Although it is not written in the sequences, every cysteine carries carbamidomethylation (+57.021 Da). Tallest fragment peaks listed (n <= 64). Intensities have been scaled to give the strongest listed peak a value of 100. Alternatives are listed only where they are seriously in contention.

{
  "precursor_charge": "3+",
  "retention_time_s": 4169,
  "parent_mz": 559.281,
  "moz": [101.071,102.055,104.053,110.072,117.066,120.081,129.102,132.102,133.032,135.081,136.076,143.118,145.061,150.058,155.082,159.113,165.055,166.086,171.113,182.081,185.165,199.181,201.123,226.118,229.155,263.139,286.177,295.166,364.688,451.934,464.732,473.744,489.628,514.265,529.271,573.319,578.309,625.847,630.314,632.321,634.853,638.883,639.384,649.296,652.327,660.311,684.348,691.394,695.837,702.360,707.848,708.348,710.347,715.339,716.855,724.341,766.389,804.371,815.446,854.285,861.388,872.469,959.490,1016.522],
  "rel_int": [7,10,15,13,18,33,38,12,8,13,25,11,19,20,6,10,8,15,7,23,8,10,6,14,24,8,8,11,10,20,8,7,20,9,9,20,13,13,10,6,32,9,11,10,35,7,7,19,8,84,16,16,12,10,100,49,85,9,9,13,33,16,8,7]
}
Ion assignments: y1 +L (132.102) | y2 +P (229.155) | y3 +G (286.177) | y5 +RM (573.319) | y6 +E (702.360) | y7 +I (815.446) | y8 +G (872.469) | y9 +S (959.490) | y10 +G (1016.522) | y12++ +RM (652.327) | y13++ +E (716.855) | y14++ +V (766.389) | b2 +GS (145.061) | b5 +VER (529.271) | b6 +M (660.311) | b8 +GS (804.371) | b9 +G (861.388) | b12++ +IER (630.314) | b13++ +M (695.837) | b14++ +G (724.341) | y6-H2O (684.348) | y13-H2O++ (707.848) | y13-NH3++ (708.348) | b3-H2O (226.118) | b14-H2O++ (715.339) | a2 (117.066) | a6 (632.321) | int GI-CO (143.118) | int GP (155.082) | int GI (171.113) | immonium E (102.055) | immonium M (104.053)
Possible identities: {"GSVERMGSGIERMGPL": "99%"}
Explained intensity: 60%
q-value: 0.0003
From protein: Heterogeneous nuclear ribonucleoprotein M (HNRNPM, P52272)
Position in protein: 445-460
Species: Homo sapiens
Neutral mass: 1674.821 Da
Residues whose order the peaks leave open: G1-S2

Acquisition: Sample organism: Homo sapiens. Recorded for this sample: material: prefrontal cortex, sarkosyl-insoluble filament extract; clinical group: FTLD-TDP type C; extract: sarkosyl-insoluble, chymotrypsin digest; fraction: 3. Proteolytic enzyme: chymotrypsin. Data were collected with HCD fragmentation on Q Exactive Plus.